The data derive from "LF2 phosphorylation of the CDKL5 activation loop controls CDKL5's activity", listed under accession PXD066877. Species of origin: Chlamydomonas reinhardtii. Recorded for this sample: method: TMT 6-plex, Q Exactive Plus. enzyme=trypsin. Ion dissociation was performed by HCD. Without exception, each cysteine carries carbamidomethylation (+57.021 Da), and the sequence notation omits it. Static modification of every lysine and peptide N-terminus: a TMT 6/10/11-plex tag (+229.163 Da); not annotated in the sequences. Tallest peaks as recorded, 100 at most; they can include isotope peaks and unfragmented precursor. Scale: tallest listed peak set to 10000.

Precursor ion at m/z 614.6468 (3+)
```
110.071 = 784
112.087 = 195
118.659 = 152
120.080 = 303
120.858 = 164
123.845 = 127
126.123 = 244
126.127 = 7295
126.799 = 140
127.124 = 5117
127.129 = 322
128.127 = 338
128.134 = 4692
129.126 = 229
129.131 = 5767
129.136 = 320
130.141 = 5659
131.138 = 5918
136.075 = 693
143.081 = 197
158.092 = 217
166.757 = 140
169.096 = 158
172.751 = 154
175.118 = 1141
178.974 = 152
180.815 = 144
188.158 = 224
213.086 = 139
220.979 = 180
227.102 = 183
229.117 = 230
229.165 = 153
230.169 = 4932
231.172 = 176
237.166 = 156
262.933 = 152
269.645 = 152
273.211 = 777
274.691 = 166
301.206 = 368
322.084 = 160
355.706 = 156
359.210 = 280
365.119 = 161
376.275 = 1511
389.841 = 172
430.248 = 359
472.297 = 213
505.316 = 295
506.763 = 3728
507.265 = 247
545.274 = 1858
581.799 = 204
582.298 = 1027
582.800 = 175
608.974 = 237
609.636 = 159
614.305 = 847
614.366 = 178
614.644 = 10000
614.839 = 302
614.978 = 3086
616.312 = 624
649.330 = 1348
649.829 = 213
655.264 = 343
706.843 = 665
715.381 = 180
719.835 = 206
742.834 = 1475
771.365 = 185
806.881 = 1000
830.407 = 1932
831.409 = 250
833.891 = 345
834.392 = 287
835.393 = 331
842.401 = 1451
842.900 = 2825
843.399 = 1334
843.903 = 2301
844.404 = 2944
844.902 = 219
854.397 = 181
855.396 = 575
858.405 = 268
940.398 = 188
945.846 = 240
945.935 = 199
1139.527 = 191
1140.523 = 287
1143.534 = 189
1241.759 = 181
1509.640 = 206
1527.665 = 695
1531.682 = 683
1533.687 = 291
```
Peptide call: AEDAVDAAAASNEK plus a sodium ion in place of a proton (+21.982 Da), site not determined
Confidence: 90%
Taxon: Chlamydomonas reinhardtii
Peak labels:
mz,ion
126.123,reporter
126.127,reporter
127.124,reporter
127.129,reporter
128.127,reporter
128.134,reporter
129.126,reporter
129.131,reporter
129.136,reporter
130.141,reporter
131.138,reporter
230.169,intact tag
231.172,intact tag 13C
273.211,a1
301.206,b1
376.275,y1
430.248,b2
506.763,y8++
507.265,y8++ 13C
545.274,b3
608.974,p-NH3+++
614.644,p+++
614.978,p+++ 13C
616.312,b4
649.330,y11++
649.829,y11++ 13C
706.843,y12++
715.381,b5
771.365,y13++
830.407,b6
831.409,b6 13C